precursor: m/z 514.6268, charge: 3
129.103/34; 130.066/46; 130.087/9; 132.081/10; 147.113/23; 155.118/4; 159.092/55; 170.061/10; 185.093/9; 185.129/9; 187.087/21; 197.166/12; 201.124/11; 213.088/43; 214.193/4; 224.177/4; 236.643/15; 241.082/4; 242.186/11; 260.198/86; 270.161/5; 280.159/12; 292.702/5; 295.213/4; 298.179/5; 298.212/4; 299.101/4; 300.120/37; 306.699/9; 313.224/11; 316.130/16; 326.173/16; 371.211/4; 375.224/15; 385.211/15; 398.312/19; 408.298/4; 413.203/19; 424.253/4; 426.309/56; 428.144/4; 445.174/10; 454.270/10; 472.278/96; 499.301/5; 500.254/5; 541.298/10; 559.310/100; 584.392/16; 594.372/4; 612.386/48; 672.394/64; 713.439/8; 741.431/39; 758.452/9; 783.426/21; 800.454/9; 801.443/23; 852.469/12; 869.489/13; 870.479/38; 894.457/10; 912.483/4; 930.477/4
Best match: KLAIWEQ(deam)LSPDIK [confident, 98%]
Modifications: deamidation on Q7
Elemental formula: C72H116N16O21
Precursor error: +5.5 ppm
Protein: Dehydrogenase/reductase SDR family member 9 (DHRS9, Q9BPW9)
Species: Homo sapiens
Residues the ladder does not order: K1-L2
Ions assigned:
  559.310 y5
  472.278 y4
  260.198 y2
  672.394 y6
  426.309 b4
  159.092 immonium W
  612.386 b5
  213.088 PD internal
  741.431 b6
  870.479 b7
  300.120 SPD internal
  129.103 y1-H2O
  801.443 y7
  147.113 y1
  783.426 y7-H2O
  398.312 a4
  413.203 LSPD internal
  584.392 a5
  316.130 WE internal
  326.173 PDI internal
  375.224 y3
  236.643 y4++
  280.159 y5++
  852.469 b7-H2O
  313.224 b3
  242.186 b2
  201.124 LS internal
  541.298 y5-H2O
  454.270 y4-H2O
  445.174 WEQ(deam) internal
  185.093 SP internal
  185.129 LA internal
  306.699 b5++
  130.087 y1-NH3
  713.439 a6
  298.179 LSP internal
  500.254 AIWE internal
  298.212 LAI internal
  930.477 y8
  224.177 b2-H2O
  295.213 b3-H2O
  594.372 b5-H2O
  214.193 a2
  408.298 b4-H2O
  371.211 AIW internal

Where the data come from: Biological source: Homo sapiens. Protease used: trypsin. Fragmentation technique: HCD.